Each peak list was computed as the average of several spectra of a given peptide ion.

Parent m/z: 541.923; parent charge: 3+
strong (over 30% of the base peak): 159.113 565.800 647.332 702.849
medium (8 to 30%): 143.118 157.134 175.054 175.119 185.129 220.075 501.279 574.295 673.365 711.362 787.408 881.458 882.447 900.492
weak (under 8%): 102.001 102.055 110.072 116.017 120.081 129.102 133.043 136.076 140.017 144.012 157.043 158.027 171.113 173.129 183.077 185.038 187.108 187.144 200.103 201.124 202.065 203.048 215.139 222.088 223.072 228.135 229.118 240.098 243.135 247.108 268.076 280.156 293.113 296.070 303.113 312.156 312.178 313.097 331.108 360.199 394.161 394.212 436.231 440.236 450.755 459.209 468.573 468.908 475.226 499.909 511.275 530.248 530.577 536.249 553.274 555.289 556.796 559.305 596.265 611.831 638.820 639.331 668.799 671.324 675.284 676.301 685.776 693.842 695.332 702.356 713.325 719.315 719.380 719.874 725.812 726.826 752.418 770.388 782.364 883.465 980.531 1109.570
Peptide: [Acetyl]-C[Carbamidomethyl]QYETLVENNRR, probability 0.99
PTMs: acetylation on the N-terminus and carbamidomethylation on C1; Elemental formula: C66H106N22O24S; Calculated mass: 1622.7471 Da; Bonds covered: 8 of 11; Protein: Keratin, type I cuticular Ha5 (KRT35, Q92764); Protein's organism: Homo sapiens
Marked peaks: y10++ at 647.332, y11-NH3++ at 702.849, y9++ at 565.800, y8++ at 501.279, y11++ at 711.362, y1 at 175.119, a1 at 175.054, y9-H2O++ at 556.796, y7++ at 450.755, y5-NH3 at 671.324, b2 at 331.108, immonium Y at 136.076, y6++ at 394.212, y6-NH3 at 770.388, precursor-NH3+++ at 536.249, b2-H2O at 313.097, TL internal at 215.139, YE internal at 293.113, y4++ at 280.156, TL-CO internal at 187.144, y10-NH3++ at 638.820, immonium E at 102.055, y11-H2O++ at 702.356, VE-CO internal at 201.124, a2 at 303.113, immonium C(cam) at 133.043, YET internal at 394.161, b1 at 203.048, y4 at 559.305, VE internal at 229.118

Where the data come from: Species: Homo sapiens. Fragmented by HCD.